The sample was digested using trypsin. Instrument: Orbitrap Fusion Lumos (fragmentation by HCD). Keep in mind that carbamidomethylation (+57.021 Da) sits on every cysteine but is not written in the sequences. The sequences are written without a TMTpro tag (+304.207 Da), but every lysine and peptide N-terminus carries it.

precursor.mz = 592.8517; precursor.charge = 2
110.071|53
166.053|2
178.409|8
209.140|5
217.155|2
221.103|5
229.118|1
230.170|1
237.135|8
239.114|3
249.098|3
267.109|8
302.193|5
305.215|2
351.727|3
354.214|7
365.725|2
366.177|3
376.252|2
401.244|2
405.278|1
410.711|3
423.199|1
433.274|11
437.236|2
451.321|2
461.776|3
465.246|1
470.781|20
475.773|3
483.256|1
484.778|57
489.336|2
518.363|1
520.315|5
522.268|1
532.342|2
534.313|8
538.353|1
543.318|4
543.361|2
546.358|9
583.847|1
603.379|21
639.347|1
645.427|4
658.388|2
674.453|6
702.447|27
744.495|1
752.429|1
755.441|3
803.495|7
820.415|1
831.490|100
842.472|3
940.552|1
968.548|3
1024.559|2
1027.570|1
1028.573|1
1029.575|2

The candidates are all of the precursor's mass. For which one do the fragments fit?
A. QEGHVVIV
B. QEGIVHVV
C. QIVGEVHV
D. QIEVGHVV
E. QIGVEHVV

Option E: QIGVEHVV. b and y ions with a match: 3 for A, 8 for B, 10 for C, 10 for D and 13 for E.

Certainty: near certain
Interpreted peaks: 831.490 (b5) | 484.778 (b6(2+)) | 110.071 (imm H) | 702.447 (b4) | 603.379 (b3) | 433.274 (b1) | 546.358 (b2) | 267.109 (int(EH)) | 237.135 (int(HV)) | 534.313 (b7(2+)) | 354.214 (y3) | 803.495 (a5) | 674.453 (a4) | 209.140 (int(HV-CO)) | 968.548 (b6) | 249.098 (int(EH-H2O)) | 366.177 (int(VEH)) | 475.773 (b6-H2O(2+)) | 239.114 (int(EH-CO)) | 217.155 (y2) | 305.215 (intact tag) | 405.278 (a1) | 483.256 (y4) | 940.552 (a6) | 423.199 (int(GVEH)) | 639.347 (y6) | 583.847 (parent-H2O(2+)) | 752.429 (y7) | 518.363 (a2) | 229.118 (int(VE)) | 465.246 (y4-H2O)